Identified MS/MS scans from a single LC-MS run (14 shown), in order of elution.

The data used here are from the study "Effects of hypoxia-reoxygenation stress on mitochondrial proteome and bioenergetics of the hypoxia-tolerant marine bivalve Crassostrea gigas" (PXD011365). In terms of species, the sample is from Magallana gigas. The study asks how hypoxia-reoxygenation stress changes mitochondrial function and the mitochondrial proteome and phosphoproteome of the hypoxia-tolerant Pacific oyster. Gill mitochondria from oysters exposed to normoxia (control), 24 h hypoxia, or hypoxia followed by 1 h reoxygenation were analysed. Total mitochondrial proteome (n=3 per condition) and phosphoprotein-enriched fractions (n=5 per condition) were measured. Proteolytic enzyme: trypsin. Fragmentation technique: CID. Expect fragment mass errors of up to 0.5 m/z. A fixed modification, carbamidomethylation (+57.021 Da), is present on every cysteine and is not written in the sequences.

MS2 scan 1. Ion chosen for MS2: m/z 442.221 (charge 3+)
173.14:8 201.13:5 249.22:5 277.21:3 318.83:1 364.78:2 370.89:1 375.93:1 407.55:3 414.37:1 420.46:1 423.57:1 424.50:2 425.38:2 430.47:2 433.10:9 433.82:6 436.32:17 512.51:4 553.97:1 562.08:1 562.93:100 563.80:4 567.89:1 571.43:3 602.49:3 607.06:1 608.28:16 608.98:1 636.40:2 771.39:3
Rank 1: SITGNTDREGFK
How sure: high
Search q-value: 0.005 | Protein's organism: Magallana gigas | Measured neutral mass: 1323.641 Da | Order not fixed by the main ion series: S1-I2, G4-D7, R8-K12
Peak labels: [(173.14, "a2"), (201.13, "b2"), (277.21, "y2-NH3"), (436.32, "precursor-H2O+++"), (512.51, "y9++"), (562.93, "y10++"), (636.40, "y5")]

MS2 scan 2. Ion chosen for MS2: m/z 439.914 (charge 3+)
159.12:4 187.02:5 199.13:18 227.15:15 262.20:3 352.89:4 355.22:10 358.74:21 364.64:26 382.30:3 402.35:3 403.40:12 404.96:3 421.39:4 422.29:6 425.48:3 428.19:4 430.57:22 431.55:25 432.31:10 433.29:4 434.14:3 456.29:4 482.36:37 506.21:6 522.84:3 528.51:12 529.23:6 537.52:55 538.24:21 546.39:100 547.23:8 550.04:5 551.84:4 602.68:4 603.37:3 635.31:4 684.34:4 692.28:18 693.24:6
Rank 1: LIQTGPPGLHER
How sure: high
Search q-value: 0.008 | Measured neutral mass: 1316.720 Da | Order not fixed by the main ion series: P6-R12
Peak labels: [(199.13, "a2"), (227.15, "b2"), (355.22, "b3"), (364.64, "y10+++"), (403.40, "y7++"), (430.57, "b9-H2O++"), (431.55, "y8++"), (456.29, "b4"), (482.36, "y9++"), (537.52, "y10-H2O++"), (546.39, "y10++")]

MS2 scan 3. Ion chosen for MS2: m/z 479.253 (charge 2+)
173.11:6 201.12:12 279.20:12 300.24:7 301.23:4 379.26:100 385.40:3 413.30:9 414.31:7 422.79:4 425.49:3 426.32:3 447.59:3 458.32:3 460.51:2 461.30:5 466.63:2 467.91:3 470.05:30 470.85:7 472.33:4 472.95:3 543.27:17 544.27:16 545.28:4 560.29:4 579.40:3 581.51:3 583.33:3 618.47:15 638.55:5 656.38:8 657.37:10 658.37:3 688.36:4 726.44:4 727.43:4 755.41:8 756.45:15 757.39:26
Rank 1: ISPDGLEAR
How sure: very high
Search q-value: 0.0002 | Measured neutral mass: 956.491 Da | Order not fixed by the main ion series: P3-D4, G5-L6, E7-R9
Peak labels: [(173.11, "a2"), (201.12, "b2"), (379.26, "y7++"), (413.30, "b4"), (422.79, "y8++"), (470.05, "precursor-H2O++"), (583.33, "b6"), (755.41, "a8"), (757.39, "y7")]

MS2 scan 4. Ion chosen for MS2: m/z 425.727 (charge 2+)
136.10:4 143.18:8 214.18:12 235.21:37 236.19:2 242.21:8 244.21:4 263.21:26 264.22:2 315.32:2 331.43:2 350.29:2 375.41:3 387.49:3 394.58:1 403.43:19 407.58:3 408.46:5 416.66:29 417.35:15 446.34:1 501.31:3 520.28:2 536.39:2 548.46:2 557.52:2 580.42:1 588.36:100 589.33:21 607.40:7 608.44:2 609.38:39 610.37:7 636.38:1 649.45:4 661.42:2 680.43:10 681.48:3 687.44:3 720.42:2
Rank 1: YVSWAPK
How sure: very high
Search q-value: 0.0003 | Measured neutral mass: 849.439 Da | Order not fixed by the main ion series: P6-K7
Peak labels: [(235.21, "a2"), (244.21, "y2"), (263.21, "b2"), (315.32, "y3"), (416.66, "precursor-H2O++"), (501.31, "y4"), (536.39, "b4"), (588.36, "y5"), (607.40, "b5"), (608.44, "b5 isotope"), (687.44, "y6")]

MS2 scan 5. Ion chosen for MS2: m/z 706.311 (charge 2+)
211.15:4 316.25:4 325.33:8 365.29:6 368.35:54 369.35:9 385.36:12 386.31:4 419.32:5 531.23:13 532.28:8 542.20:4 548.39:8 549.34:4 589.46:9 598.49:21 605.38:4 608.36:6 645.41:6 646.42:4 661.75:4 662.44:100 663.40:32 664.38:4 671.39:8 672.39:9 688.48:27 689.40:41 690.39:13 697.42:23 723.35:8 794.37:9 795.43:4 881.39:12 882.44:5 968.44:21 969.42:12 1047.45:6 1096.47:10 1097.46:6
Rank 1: SEVQSSADGWMSK
How sure: very high
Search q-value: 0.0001 | Measured neutral mass: 1410.607 Da | Order not fixed by the main ion series: S1-E2, G9-W10, M11-K13
Peak labels: [(316.25, "b3"), (365.29, "y3"), (531.23, "b5"), (589.46, "y11-H2O++"), (598.49, "y11++"), (608.36, "y5"), (671.39, "b7-H2O"), (672.39, "b7-NH3"), (689.40, "b7"), (690.39, "b7 isotope"), (697.42, "precursor-H2O++"), (723.35, "y6"), (794.37, "y7"), (795.43, "y7 isotope"), (881.39, "y8"), (882.44, "y8 isotope"), (968.44, "y9"), (969.42, "y9 isotope"), (1047.45, "b10"), (1096.47, "y10"), (1097.46, "y10 isotope")]

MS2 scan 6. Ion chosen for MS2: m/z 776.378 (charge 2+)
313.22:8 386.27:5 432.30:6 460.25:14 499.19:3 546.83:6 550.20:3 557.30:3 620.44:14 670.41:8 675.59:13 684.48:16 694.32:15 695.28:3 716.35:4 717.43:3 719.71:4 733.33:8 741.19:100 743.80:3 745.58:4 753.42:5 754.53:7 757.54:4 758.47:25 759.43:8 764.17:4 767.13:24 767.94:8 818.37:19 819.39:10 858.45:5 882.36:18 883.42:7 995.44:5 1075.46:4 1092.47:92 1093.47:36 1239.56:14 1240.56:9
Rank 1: IAQFPITSGSQCSR
How sure: high
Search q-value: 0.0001 | Measured neutral mass: 1550.741 Da | Order not fixed by the main ion series: I1-A2, T7-S8, G9-S10, Q11-R14
Peak labels: [(313.22, "b3"), (432.30, "a4"), (460.25, "b4"), (546.83, "y10++"), (550.20, "y4"), (557.30, "b5"), (620.44, "y11++"), (670.41, "b6"), (675.59, "y12-H2O++"), (684.48, "y12++"), (694.32, "y6"), (695.28, "y6 isotope"), (753.42, "b7-H2O"), (754.53, "b7-NH3"), (767.13, "precursor-H2O++"), (858.45, "b8"), (882.36, "y8"), (883.42, "y8 isotope"), (995.44, "y9"), (1075.46, "y10-NH3"), (1092.47, "y10"), (1093.47, "y10 isotope"), (1239.56, "y11"), (1240.56, "y11 isotope")]

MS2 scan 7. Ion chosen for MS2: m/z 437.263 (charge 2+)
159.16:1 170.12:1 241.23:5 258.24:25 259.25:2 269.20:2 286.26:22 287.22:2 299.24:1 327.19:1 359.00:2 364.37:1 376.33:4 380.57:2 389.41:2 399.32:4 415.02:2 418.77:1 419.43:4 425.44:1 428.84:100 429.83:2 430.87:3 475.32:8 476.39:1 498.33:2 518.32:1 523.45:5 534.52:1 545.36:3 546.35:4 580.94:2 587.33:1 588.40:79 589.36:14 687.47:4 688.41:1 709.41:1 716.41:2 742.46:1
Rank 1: WVLVGATK
How sure: high
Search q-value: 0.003 | Measured neutral mass: 872.511 Da | Order not fixed by the main ion series: G5-K8
Peak labels: [(258.24, "a2"), (286.26, "b2"), (376.33, "y4"), (399.32, "b3"), (475.32, "y5"), (476.39, "y5 isotope"), (498.33, "b4"), (588.40, "y6"), (589.36, "y6 isotope"), (687.47, "y7"), (688.41, "y7 isotope")]

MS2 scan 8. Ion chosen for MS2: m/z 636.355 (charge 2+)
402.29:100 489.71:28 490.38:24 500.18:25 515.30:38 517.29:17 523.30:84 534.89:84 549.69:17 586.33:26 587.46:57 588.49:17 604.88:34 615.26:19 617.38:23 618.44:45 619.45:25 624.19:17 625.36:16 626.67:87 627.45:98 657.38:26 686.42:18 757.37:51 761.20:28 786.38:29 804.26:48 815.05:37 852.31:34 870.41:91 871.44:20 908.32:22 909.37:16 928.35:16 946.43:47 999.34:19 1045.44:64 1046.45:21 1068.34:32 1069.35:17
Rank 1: IIVCEAALPGTK
How sure: very high
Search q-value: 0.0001 | Protein's organism: Magallana gigas | Measured neutral mass: 1270.695 Da | Order not fixed by the main ion series: P9-K12
Peak labels: [(402.29, "y4"), (515.30, "y5"), (523.30, "y10++"), (586.33, "y6"), (615.26, "b5"), (627.45, "precursor-H2O++"), (657.38, "y7"), (686.42, "b6"), (757.37, "b7"), (786.38, "y8"), (870.41, "b8"), (871.44, "b8 isotope"), (946.43, "y9"), (1045.44, "y10"), (1046.45, "y10 isotope")]

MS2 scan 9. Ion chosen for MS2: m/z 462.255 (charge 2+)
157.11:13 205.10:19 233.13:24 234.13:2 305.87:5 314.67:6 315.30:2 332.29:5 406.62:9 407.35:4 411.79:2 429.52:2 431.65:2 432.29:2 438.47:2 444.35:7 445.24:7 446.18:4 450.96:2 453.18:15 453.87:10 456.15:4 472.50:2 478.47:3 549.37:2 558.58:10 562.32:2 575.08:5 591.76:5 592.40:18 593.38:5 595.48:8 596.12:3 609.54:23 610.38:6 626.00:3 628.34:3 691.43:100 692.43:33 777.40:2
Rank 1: TMVNAFLK
How sure: very high
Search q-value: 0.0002 | Measured neutral mass: 922.495 Da | Order not fixed by the main ion series: F6-L7
Peak labels: [(205.10, "a2"), (233.13, "b2"), (332.29, "b3"), (407.35, "y3"), (411.79, "y7++"), (453.18, "precursor-H2O++"), (478.47, "y4"), (592.40, "y5"), (593.38, "y5 isotope"), (691.43, "y6"), (692.43, "y6 isotope"), (777.40, "b7")]

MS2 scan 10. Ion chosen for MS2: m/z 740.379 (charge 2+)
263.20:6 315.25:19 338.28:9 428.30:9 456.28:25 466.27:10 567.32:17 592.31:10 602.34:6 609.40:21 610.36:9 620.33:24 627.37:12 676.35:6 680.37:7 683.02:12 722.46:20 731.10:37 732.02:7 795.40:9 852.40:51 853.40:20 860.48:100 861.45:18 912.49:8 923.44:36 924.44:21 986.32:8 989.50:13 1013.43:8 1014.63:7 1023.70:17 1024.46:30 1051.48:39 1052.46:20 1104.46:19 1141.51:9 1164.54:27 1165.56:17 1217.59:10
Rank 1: NSIIQAGDLTQYR picked at isotope +1
How sure: high
Measured neutral mass: 1478.743 Da (M+1 peak) | Order not fixed by the main ion series: S2-I3, Y12-R13
Peak labels: [(315.25, "b3"), (338.28, "y2"), (428.30, "b4"), (466.27, "y3"), (567.32, "y4"), (609.40, "b6-H2O"), (627.37, "b6"), (680.37, "y5"), (683.02, "y12++"), (731.10, "precursor-H2O++"), (795.40, "y6"), (852.40, "y7"), (853.40, "y7 isotope"), (912.49, "b9"), (923.44, "y8"), (924.44, "y8 isotope"), (1013.43, "b10"), (1014.63, "b10 isotope"), (1051.48, "y9"), (1052.46, "y9 isotope"), (1141.51, "b11"), (1164.54, "y10"), (1165.56, "y10 isotope")]

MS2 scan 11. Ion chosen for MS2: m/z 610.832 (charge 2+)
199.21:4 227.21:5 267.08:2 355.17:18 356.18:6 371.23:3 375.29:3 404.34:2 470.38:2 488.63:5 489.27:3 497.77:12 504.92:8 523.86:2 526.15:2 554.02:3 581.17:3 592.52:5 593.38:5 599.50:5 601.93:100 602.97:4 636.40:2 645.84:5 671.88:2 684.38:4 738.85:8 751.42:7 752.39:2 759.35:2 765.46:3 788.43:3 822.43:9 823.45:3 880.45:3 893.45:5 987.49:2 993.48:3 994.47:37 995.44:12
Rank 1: LLTAADMTGLSK
How sure: very high
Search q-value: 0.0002 | Measured neutral mass: 1219.649 Da | Order not fixed by the main ion series: M7-T8, G9-L10, S11-K12
Peak labels: [(199.21, "a2"), (227.21, "b2"), (371.23, "a4"), (404.34, "y4"), (470.38, "b5"), (497.77, "y10++"), (601.93, "precursor-H2O++"), (636.40, "y6"), (751.42, "y7"), (752.39, "y7 isotope"), (822.43, "y8"), (823.45, "y8 isotope"), (893.45, "y9"), (987.49, "b10"), (994.47, "y10"), (995.44, "y10 isotope")]

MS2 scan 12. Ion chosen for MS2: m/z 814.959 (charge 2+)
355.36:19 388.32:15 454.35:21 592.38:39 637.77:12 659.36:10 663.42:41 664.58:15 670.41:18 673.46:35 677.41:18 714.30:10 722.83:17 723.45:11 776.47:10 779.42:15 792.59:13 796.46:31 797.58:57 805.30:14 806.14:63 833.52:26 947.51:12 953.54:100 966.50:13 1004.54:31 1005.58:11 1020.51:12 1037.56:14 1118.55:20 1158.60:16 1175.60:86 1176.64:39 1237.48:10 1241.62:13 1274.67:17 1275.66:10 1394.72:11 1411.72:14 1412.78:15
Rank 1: ALVAVGNGNGLAGFAVAK
How sure: very high
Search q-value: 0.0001 | Measured neutral mass: 1627.903 Da | Order not fixed by the main ion series: A1-L2, G13-F14, A15-V16, A17-K18
Peak labels: [(355.36, "b4"), (388.32, "y4"), (454.35, "b5"), (592.38, "y6"), (637.77, "y14++"), (663.42, "y7"), (664.58, "y7 isotope"), (673.46, "y15++"), (722.83, "y16++"), (776.47, "y8"), (779.42, "b9-NH3 or y17++"), (796.46, "b9"), (806.14, "precursor-H2O++"), (833.52, "y9"), (947.51, "y10"), (966.50, "b11"), (1004.54, "y11"), (1005.58, "y11 isotope"), (1020.51, "b12-NH3"), (1037.56, "b12"), (1118.55, "y12"), (1158.60, "y13-NH3"), (1175.60, "y13"), (1176.64, "y13 isotope"), (1241.62, "b14"), (1274.67, "y14"), (1275.66, "y14 isotope"), (1394.72, "b16-NH3"), (1411.72, "b16"), (1412.78, "b16 isotope")]

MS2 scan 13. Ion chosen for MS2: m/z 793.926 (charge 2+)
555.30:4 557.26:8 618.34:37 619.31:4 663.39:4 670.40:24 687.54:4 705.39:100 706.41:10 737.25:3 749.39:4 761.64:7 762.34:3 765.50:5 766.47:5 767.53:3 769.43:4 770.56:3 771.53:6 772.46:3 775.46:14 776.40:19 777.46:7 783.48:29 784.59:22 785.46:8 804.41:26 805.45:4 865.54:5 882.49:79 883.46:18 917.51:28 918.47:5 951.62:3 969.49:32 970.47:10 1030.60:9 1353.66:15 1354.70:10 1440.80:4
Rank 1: DLQEAILVSPMGVSK
How sure: very high
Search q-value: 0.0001 | Measured neutral mass: 1585.837 Da | Order not fixed by the main ion series: D1-A5, P10-V13
Peak labels: [(557.26, "b5"), (618.34, "y6"), (619.31, "y6 isotope"), (670.40, "b6"), (705.39, "y7"), (706.41, "y7 isotope"), (765.50, "b7-H2O"), (783.48, "b7"), (804.41, "y8"), (805.45, "y8 isotope"), (865.54, "b8-NH3"), (882.49, "b8"), (883.46, "b8 isotope"), (917.51, "y9"), (918.47, "y9 isotope"), (951.62, "b9-H2O"), (969.49, "b9"), (970.47, "b9 isotope"), (1030.60, "y10"), (1353.66, "b13"), (1354.70, "b13 isotope"), (1440.80, "b14")]

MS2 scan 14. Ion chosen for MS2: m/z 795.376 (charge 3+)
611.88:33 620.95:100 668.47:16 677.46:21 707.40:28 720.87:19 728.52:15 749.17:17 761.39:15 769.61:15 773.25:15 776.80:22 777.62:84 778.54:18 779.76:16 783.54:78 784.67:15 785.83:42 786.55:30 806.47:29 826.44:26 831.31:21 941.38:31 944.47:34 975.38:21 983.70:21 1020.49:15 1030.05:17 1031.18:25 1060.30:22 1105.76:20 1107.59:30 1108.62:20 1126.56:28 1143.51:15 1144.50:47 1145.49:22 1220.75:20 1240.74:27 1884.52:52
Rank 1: SDGSAYSYISLPTTDPFYLMR
How sure: high
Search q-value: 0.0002 | Measured neutral mass: 2383.106 Da | Order not fixed by the main ion series: S1-Y8, P16-Y18, L19-M20
Peak labels: [(620.95, "y10++"), (668.47, "y11-H2O++ or b7"), (677.46, "y11++"), (720.87, "y12++"), (777.62, "y13++"), (826.44, "y6"), (831.31, "b8"), (941.38, "y7"), (944.47, "b9"), (983.70, "b18++"), (1031.18, "b19-H2O++ or b10"), (1105.76, "b20++"), (1126.56, "y9-NH3 or b11-H2O"), (1143.51, "y9"), (1144.50, "b11"), (1145.49, "b11 isotope"), (1240.74, "y10")]